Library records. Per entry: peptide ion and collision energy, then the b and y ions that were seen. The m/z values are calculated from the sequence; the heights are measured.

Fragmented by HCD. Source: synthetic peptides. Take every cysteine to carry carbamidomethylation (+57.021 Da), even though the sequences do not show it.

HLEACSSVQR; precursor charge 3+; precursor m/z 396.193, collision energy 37
[175.119, 56] [y1], [226.119, 5] [b4++], [251.150, 100] [b2], [303.178, 57] [y2], [380.193, 58] [b3],
[402.246, 48] [y3], [451.230, 44] [b4], [489.278, 47] [y4], [576.310, 46] [y5], [611.261, 5] [b5]

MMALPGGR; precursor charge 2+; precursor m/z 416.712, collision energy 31
[175.119, 6] [y1], [193.611, 5] [y4++], [250.153, 1] [y5++], [263.088, 38] [b2], [289.162, 2] [y3],
[334.125, 38] [b3], [386.215, 87] [y4], [499.299, 21] [y5], [570.336, 100] [y6], [701.376, 33] [y7]

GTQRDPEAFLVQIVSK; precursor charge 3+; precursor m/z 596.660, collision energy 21
[147.113, 3] [y1], [159.076, 2] [b2], [234.145, 18] [y2], [328.162, 2] [b6++], [333.213, 8] [y3],
[337.216, 9] [y6++], [392.683, 12] [b7++], [393.758, 15] [y7++], [428.201, 30] [b8++], [446.297, 11] [y4],
[467.292, 23] [y8++], [501.736, 68] [b9++], [502.811, 6] [y9++], [558.278, 71] [b10++], [574.356, 41] [y5],
[607.812, 22] [b11++], [615.858, 8] [y11++], [671.841, 10] [b12++], [673.424, 100] [y6], [728.383, 14] [b13++],
[751.422, 3] [y13++], [777.917, 10] [b14++], [784.358, 20] [b7], [786.508, 54] [y7], [815.452, 9] [y14++],
[821.433, 3] [b15++], [855.396, 31] [b8], [933.577, 26] [y8], [1002.464, 28] [b9], [1004.614, 12] [y9],
[1115.548, 8] [b10], [1214.616, 1] [b11]

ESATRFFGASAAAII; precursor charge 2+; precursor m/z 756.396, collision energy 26
[132.102, 2] [y1], [245.186, 25] [y2], [316.223, 3] [y3], [484.235, 2] [b9++], [527.751, 8] [b10++],
[545.268, 10] [b5], [563.270, 37] [b11++], [598.788, 100] [b12++], [634.307, 71] [b13++], [690.849, 9] [b14++],
[692.336, 2] [b6], [839.405, 5] [b7], [896.426, 1] [b8], [967.463, 7] [b9], [1054.495, 4] [b10],
[1125.532, 6] [b11], [1196.569, 10] [b12], [1267.607, 48] [b13], [1380.691, 2] [b14]

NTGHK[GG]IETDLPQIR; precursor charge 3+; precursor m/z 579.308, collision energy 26
[175.119, 2] [y1], [216.098, 8] [b2], [257.161, 18] [y4++], [288.203, 2] [y2], [313.703, 4] [y5++],
[383.204, 5] [b6++], [410.178, 1] [b4], [416.262, 3] [y3], [421.740, 3] [y7++], [447.725, 13] [b7++],
[486.261, 1] [y8++], [498.249, 7] [b8++], [513.314, 100] [y4], [555.762, 20] [b9++], [612.304, 23] [b10++],
[626.398, 18] [y5], [652.316, 3] [b5], [663.872, 3] [y10++], [724.860, 2] [b12++], [732.402, 4] [y11++],
[741.425, 19] [y6], [760.913, 19] [y12++], [765.400, 6] [b6], [781.402, 1] [b13++], [811.436, 8] [y13++],
[842.473, 22] [y7], [894.443, 4] [b7], [971.516, 14] [y8], [995.490, 1] [b8], [1084.600, 2] [y9],
[1110.517, 4] [b9], [1223.601, 5] [b10]

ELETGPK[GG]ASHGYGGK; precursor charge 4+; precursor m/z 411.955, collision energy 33
[131.081, 7] [y3++], [147.113, 13] [y1], [204.134, 12] [y2], [243.134, 6] [b2], [261.156, 31] [y3],
[309.653, 27] [y6++], [353.169, 20] [y7++], [372.177, 1] [b3], [372.525, 100] [y10+++], [388.688, 38] [y8++],
[391.532, 28] [y11+++], [424.219, 35] [y4], [425.214, 13] [y12+++], [462.221, 4] [b12+++], [481.241, 94] [y5],
[509.757, 19] [y9++], [558.283, 56] [y10++], [586.794, 26] [y11++], [618.299, 15] [y6], [627.298, 3] [b6],
[637.318, 5] [y12++], [705.331, 17] [y7], [776.369, 24] [y8], [1018.506, 3] [y9]

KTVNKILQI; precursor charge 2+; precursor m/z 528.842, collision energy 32
[132.102, 33] [y1], [230.150, 30] [b2], [260.160, 77] [y2], [329.218, 23] [b3], [342.724, 10] [b6++],
[373.245, 23] [y3], [399.266, 30] [b7++], [443.261, 60] [b4], [463.295, 50] [b8++], [486.329, 3] [y4],
[571.356, 57] [b5], [614.424, 30] [y5], [684.440, 77] [b6], [728.466, 50] [y6], [797.524, 100] [b7],
[827.535, 70] [y7], [925.583, 17] [b8], [928.583, 77] [y8]

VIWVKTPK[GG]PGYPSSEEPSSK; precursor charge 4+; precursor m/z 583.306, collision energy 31
[147.113, 8] [y1], [209.618, 4] [y4++], [213.160, 65] [b2], [234.145, 11] [y2], [321.177, 7] [y3],
[382.177, 4] [y7++], [399.239, 25] [b3], [418.230, 90] [y4], [474.219, 80] [y9++], [498.307, 7] [b4],
[547.272, 27] [y5], [555.751, 6] [y10++], [632.788, 32] [y12++], [638.332, 5] [b16+++], [676.315, 27] [y6],
[706.688, 12] [y18+++], [753.857, 24] [y13++], [763.347, 75] [y7], [802.384, 22] [y14++], [850.379, 55] [y8],
[852.907, 8] [y15++], [916.955, 22] [y16++], [947.432, 100] [y9], [1167.516, 6] [y11], [1264.569, 16] [y12]

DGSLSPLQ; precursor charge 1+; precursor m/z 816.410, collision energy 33
[147.076, 44] [y1], [173.056, 1] [b2], [260.088, 12] [b3], [260.160, 25] [y2], [357.213, 100] [y3],
[373.172, 3] [b4], [444.245, 23] [y4], [460.204, 7] [b5], [557.257, 3] [b6], [670.341, 2] [b7]